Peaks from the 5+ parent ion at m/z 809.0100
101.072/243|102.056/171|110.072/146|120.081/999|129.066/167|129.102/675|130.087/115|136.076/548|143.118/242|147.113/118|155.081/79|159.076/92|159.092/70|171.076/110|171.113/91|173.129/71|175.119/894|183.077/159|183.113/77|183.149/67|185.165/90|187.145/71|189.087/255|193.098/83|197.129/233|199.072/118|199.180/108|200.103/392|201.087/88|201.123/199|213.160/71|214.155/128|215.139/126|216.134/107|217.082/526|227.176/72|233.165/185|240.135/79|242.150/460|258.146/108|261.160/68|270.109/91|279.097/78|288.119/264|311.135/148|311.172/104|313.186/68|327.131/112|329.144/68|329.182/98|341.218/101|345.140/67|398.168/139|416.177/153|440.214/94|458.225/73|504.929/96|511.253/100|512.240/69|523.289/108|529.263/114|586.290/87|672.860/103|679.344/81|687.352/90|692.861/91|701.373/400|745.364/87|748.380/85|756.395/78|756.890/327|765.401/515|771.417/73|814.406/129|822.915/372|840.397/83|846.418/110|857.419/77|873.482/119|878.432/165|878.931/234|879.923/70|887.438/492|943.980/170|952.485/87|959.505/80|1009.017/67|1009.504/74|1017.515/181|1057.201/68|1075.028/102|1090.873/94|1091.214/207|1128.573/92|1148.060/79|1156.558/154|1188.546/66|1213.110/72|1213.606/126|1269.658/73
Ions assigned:
- y1, 175.12
- y8++, 523.29
- y11++, 672.86
- y12++, 701.37
- y13++, 765.40
- y14++, 822.92
- y15++, 887.44
- y16++, 943.98
- y17++, 1017.52
- y18++, 1075.03
- y19++, 1156.56
- y20++, 1213.11
- y27+++, 1057.20
- y28+++, 1090.87
- y29+++, 1128.57
- b2, 129.07
- b3, 242.15
- b4, 329.18
- b5, 458.23
- b6, 529.26
- y12-NH3++, 692.86
- y13-H2O++, 756.40
- y13-NH3++, 756.89
- y14-NH3++, 814.41
- y15-H2O++, 878.43
- y15-NH3++, 878.93
- b4-H2O, 311.17
- b5-H2O, 440.21
- b6-H2O, 511.25
- a2, 101.07
- a3, 214.16
- internal-GI-CO, 143.12
- internal-TS-H2O, 171.08
- internal-GI, 171.11
- internal-IS-CO, 173.13
- internal-EA-H2O, 183.08
- internal-IS-H2O, 183.11
- internal-LT-CO, 187.15
- internal-TS, 189.09
- internal-LT-H2O, 197.13
- internal-SE-H2O, 199.07
- internal-LI-CO, 199.18
- internal-AQ, 200.10
- internal-EA, 201.09
- internal-IS, 201.12
- internal-LT, 215.14
- internal-SK, 216.13
- internal-SE, 217.08
- internal-LI, 227.18
- internal-FI-CO, 233.17
- internal-GIS-H2O, 240.14
- internal-GIS, 258.15
- internal-FI, 261.16
- internal-SEA-H2O, 270.11
- internal-YD, 279.10
- internal-SEA, 288.12
- internal-EAQ-H2O, 311.14
- internal-AQL, 313.19
- internal-EAQ, 329.14
- internal-SEAQ, 416.18
- imm(E), 102.06
- imm(F), 120.08
- imm(Y), 136.08
- y28+++ isotope, 1091.21
- y20++ isotope, 1213.61
Proposed peptides:
#1 AGISEAQLTDAETSKLIYDFIEDQGGLEAVRQEMRR selected as M+1 | 90%
Formula: C172H279N49O61S | Calculated monoisotopic mass: 4038.9957 Da | Matched intensity: 78% | Backbone bonds with an ion: 20 of 35 | Protein: Actin nucleation-promoting factor WAS (WAS, P42768) | Taxon: Homo sapiens | Observed mass: 4040.014 Da (M+1 peak) | Stretches of unproven order: A1-G2, D10-L16, G26-E28, A29-R35

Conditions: Sample source (organism): Homo sapiens. Sample conditions: material: peripheral blood mononuclear cells; treatment: inflammatory stimulation; extract: nuclear proteins; method: Q Exactive LC-MS/MS. The peptides result from digestion with trypsin. Fragmentation method: HCD.